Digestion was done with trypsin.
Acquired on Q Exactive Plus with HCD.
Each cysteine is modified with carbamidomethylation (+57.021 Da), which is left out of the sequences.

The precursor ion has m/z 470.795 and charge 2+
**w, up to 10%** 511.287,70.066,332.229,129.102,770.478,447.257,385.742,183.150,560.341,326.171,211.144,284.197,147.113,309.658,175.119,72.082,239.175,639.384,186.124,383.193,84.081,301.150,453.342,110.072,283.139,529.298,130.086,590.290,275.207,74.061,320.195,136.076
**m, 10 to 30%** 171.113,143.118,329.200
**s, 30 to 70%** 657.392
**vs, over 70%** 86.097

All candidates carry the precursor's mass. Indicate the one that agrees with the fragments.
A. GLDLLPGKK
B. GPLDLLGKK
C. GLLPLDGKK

Final answer: C, GLLPLDGKK. Looking at matched b and y ions, we get 6 for A, 4 for B and 11 for C.

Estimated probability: 99%
Labelled peaks: 70.066 P immonium; 84.081 K-NH3 immonium; 86.097 L/I immonium; 129.102 y1-H2O; 130.086 y1-NH3; 143.118 a2; 147.113 y1; 171.113 b2; 183.150 LP-CO internal; 186.124 GK internal; 211.144 LP internal; 275.207 y2; 284.197 b3; 301.150 DGK internal; 320.195 y6-H2O 2+; 326.171 PLD internal; 329.200 y6 2+; 332.229 y3; 383.193 PLDG internal; 385.742 y7 2+; 447.257 y4; 511.287 PLDGK internal; 560.341 y5; 639.384 y6-H2O; 657.392 y6; 770.478 y7